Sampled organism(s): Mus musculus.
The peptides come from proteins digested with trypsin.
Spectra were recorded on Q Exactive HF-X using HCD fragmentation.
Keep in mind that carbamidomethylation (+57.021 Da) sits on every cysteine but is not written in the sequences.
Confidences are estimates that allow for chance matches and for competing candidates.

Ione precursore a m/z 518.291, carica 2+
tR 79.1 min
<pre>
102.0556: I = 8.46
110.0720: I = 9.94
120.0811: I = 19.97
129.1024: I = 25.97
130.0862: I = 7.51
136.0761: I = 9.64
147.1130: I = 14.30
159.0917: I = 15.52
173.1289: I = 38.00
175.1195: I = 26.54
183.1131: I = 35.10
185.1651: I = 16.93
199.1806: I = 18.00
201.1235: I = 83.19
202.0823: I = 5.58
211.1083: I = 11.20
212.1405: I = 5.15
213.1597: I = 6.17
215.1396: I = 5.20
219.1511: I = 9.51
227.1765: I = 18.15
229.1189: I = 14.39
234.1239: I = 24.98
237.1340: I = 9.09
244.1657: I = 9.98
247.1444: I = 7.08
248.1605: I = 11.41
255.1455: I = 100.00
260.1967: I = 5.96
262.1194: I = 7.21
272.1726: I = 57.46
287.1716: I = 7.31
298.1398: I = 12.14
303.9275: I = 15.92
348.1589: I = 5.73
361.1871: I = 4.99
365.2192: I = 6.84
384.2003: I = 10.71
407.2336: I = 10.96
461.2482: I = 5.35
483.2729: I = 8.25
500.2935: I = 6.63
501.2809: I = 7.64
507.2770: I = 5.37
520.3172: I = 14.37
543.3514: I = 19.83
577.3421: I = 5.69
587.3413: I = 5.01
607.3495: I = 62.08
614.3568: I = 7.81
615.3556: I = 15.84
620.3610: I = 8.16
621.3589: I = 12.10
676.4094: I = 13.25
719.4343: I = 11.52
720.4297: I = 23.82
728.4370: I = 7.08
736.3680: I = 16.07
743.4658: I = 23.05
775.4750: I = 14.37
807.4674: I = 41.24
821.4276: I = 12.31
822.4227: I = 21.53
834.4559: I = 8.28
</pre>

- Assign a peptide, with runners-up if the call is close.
    EVSLSLM[Oxidation]LK | 0.99

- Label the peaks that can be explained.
    147.1130 y1
  260.1967 y2
  407.2336 y3
  520.3172 y4
  607.3495 y5
  720.4297 y6
  807.4674 y7
  229.1189 b2
  129.1024 y1-H2O
  130.0862 y1-NH3
  543.3514 y5-CH4SO
  743.4658 y7-CH4SO
  211.1083 b2-H2O
  298.1398 b3-H2O
  102.0556 a1
  201.1235 a2
  348.1589 int(SLM[Oxidation])

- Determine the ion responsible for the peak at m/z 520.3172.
  m/z 520.3172: y4, the last 4 residues (LMLK), charge 1+.

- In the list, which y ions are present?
  y1, y2, y3, y4, y5, y6 and y7.